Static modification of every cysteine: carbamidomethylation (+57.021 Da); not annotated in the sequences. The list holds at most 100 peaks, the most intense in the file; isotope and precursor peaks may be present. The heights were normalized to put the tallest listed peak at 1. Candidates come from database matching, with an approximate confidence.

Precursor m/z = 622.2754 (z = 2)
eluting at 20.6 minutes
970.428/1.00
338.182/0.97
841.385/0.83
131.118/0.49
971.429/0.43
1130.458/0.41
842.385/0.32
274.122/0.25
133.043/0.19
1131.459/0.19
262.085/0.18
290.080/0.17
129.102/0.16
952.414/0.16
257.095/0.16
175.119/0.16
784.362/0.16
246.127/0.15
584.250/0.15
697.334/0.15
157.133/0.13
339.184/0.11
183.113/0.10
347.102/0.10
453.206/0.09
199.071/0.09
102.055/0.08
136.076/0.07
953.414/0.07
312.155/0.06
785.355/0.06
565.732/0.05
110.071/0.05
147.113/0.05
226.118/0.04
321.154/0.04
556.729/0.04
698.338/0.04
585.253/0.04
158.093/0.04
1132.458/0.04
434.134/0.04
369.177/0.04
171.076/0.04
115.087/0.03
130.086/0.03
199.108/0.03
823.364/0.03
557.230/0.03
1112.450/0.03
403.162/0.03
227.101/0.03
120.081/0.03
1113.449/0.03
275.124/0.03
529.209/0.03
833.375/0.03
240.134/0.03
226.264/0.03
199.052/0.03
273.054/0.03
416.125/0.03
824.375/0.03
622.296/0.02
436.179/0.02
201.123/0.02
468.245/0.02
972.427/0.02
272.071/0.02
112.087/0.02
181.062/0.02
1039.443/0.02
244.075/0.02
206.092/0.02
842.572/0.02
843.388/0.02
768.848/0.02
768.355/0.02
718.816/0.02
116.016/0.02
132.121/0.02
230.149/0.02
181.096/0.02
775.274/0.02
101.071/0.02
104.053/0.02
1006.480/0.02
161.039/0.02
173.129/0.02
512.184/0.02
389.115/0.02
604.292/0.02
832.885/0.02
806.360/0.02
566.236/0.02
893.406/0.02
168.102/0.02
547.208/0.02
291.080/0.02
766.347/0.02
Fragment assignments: [(970.43, "y8"), (338.18, "y2"), (841.39, "y7"), (971.43, "y8 iso1"), (1130.46, "y9"), (842.39, "y7 iso1"), (274.12, "b2"), (133.04, "immonium C(cam)"), (1131.46, "y9 iso1"), (262.09, "internal-CE-CO"), (290.08, "internal-CE"), (952.41, "y8-H2O"), (175.12, "y1"), (784.36, "y6"), (246.13, "a2"), (584.25, "y4"), (697.33, "y5"), (339.18, "y2 iso1"), (183.11, "internal-SL-H2O"), (347.10, "internal-CEG"), (453.21, "y3"), (102.06, "immonium E"), (136.08, "immonium Y"), (953.41, "y8-H2O iso1"), (565.73, "y9^2"), (321.15, "y2-NH3"), (556.73, "y9-H2O^2"), (698.34, "y5 iso1"), (585.25, "y4 iso1"), (158.09, "y1-NH3"), (1132.46, "y9 iso2"), (434.13, "internal-CEGS"), (823.36, "y7-H2O"), (557.23, "y9-H2O^2 iso1"), (1112.45, "y9-H2O"), (403.16, "b3"), (1113.45, "y9-H2O iso1"), (275.12, "b2 iso1"), (529.21, "b5-H2O"), (436.18, "y3-NH3"), (201.12, "internal-SL"), (972.43, "y8 iso2"), (272.07, "internal-CE-H2O"), (112.09, "immonium R-NH3"), (843.39, "y7 iso2"), (104.05, "immonium M"), (173.13, "internal-SL-CO"), (566.24, "y4-H2O"), (766.35, "y6-H2O")]
Call: ICEGSLMDYR
Assignment confidence: very high
Also possible: none
PTMs: only the fixed ones
Calculated mass: 1242.5373 Da
Share of listed intensity explained: 77%
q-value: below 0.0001
Measured neutral mass: 1242.536 Da
Order not fixed by the main ion series: none

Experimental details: For digestion, trypsin was used. The instrument was Orbitrap Exploris 480.